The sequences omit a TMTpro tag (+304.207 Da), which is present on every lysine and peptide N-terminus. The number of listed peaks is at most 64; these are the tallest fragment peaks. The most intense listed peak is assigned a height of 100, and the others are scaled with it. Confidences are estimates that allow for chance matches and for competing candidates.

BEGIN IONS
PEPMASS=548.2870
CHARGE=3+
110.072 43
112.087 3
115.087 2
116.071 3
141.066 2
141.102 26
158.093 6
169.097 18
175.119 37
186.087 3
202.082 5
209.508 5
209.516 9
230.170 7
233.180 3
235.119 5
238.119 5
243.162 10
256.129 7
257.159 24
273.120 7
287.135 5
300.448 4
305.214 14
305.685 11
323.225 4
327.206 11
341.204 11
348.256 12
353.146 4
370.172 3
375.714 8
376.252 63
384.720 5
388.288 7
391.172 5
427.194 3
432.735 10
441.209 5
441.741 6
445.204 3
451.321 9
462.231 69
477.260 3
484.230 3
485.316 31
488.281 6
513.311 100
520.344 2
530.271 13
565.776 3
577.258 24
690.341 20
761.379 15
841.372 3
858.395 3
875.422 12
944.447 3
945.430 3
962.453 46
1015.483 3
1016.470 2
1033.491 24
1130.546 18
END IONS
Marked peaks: y1 175.12; y4 462.23; y5 577.26; y6 690.34; y7 761.38; y8 875.42; y9 962.45; y10 1033.49; y11 1130.55; y11++ 565.78; b1 376.25; b2 513.31; b2++ 257.16; b3++ 305.69; b4++ 341.20; b5++ 384.72; b6++ 441.74; b7++ 477.26; y1-NH3 158.09; y2-NH3 287.14; y4-NH3 445.20; y8-NH3 858.40; y9-H2O 944.45; y9-NH3 945.43; y10-H2O 1015.48; y10-NH3 1016.47; b5-H2O++ 375.71; b6-H2O++ 432.74; a1 348.26; a2 485.32; int PA-CO 141.10; int PA 169.10; int NA 186.09; int SN 202.08; int HP 235.12; int PAS-H2O 238.12; int PAS 256.13; int ASN 273.12; int PASN 370.17; int PASNA 441.21; immonium H 110.07; immonium R-NH3 112.09; tag ion 305.21
Peptide call: AHPASNAIDGTER - confident
Mods: only the fixed ones | Calculated mass: 1641.8395 Da | Intensity explained: 86% | Bonds covered: 10 of 12 | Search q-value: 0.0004 | Observed mass: 1641.839 Da | Residues the ladder does not order: G10-E12

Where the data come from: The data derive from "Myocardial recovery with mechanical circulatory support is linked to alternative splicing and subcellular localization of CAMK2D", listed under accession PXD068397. The sample material stems from Homo sapiens. The digestion used trypsin. Instrument | Q Exactive HF-X. Fragments with a clear isotope pattern were recalculated as singly charged ions.